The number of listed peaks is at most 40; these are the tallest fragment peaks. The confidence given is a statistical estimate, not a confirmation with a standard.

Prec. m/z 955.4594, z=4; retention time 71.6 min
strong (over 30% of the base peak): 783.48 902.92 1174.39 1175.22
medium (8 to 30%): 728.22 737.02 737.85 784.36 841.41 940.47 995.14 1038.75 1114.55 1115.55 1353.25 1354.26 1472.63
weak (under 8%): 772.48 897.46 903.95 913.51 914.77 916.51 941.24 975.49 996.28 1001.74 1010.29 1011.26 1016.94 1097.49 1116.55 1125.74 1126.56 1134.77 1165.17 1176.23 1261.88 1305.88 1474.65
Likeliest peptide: YMHKVINDLPSC[+71.0371]PC[+71.0371]SYPTEVAYSTADIFDRIK
Estimated confidence: 0.90
Taxon: Mus musculus
Fragment assignments: 737.02: b12++, 772.48: b6, 783.48: y20+++, 841.41: y21+++, 902.92: y23+++, 913.51: y16++, 940.47: y24+++, 995.14: y17++, 1038.75: y18++, 1097.49: b9-NH3, 1114.55: b9, 1115.55: b9 iso1, 1125.74: y19++, 1165.17: y20-H2O++, 1174.39: y20++, 1353.25: y23++, 1472.63: b12

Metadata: In terms of species, the sample is from Mus musculus. Experimental condition: material: purified recombinant protein (ISM1-His); genotype: recombinant His-tagged Ism1; method: LC-MS, 6220 time-of-flight. The digest was prepared with trypsin. Fragmentation = CID. MS2 resolution: low (0.5 m/z tolerance).